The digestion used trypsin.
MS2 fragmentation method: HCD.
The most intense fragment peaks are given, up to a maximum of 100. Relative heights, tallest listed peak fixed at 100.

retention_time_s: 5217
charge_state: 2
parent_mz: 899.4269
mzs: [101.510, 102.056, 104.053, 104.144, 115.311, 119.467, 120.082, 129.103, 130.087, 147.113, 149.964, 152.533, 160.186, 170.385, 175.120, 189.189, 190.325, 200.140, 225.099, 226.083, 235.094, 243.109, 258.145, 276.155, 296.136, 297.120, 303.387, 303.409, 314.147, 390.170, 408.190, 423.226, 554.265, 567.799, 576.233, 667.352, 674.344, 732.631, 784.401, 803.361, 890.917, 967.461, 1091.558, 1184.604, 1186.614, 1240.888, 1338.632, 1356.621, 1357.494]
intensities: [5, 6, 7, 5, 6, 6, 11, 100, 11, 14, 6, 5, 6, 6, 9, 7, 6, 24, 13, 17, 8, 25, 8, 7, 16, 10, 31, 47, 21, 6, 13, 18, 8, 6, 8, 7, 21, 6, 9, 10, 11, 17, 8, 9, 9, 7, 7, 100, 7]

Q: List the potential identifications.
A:
  QNAKPYEGENLMFEK: 99%

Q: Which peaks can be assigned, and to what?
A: 147.11: y1; 276.16: y2; 423.23: y3; 554.27: y4; 667.35: y5; 967.46: y8; 1356.62: y11; 243.11: b2; 314.15: b3; 129.10: y1-H2O; 130.09: y1-NH3; 258.15: y2-H2O; 225.10: b2-H2O; 226.08: b2-NH3; 296.14: b3-H2O; 297.12: b3-NH3; 890.92: parent-NH3^2; 200.14: int AK; 390.17: int PYE; 576.23: int PYEGE; 102.06: immonium E; 104.05: immonium M; 120.08: immonium F

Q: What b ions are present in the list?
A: b2 and b3.

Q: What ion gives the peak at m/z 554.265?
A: m/z 554.265 corresponds to y4, i.e. the last 4 residues (MFEK), charge 1+.